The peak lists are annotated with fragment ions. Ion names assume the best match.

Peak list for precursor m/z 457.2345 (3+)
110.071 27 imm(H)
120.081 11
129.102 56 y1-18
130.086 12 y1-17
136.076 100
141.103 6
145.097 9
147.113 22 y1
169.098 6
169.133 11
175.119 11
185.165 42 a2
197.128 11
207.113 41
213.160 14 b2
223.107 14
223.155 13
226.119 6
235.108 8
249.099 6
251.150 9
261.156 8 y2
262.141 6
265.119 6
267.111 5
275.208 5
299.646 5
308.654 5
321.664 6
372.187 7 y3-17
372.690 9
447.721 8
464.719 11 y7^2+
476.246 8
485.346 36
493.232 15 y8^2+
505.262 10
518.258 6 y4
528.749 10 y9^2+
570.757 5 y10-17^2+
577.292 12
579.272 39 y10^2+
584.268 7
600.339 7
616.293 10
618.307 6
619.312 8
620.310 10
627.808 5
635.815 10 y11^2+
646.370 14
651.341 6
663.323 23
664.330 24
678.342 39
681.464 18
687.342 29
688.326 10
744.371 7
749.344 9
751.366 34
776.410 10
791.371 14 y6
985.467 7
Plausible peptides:
  VLTAGHC(+57.02)IEQNK [99%]
Mods: carbamidomethylation on C7; Mass error: -0.2 ppm; Measured neutral mass: 1368.682 Da; Specificity: one end was not made by the enzyme; Residues whose order the peaks leave open: C7-I8, E9-Q10

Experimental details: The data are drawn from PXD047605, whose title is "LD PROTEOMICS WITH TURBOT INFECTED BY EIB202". The analysed material came from Scophthalmus maximus. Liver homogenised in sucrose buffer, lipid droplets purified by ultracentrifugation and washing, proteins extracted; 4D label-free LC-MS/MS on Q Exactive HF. Recorded for this sample: material: liver lipid droplets; time: 48 hours post-injection; treatment: PBS injection (control). Protein digestion was performed with trypsin. Mass spectrometer: Q Exactive HF. Fragmentation method: HCD.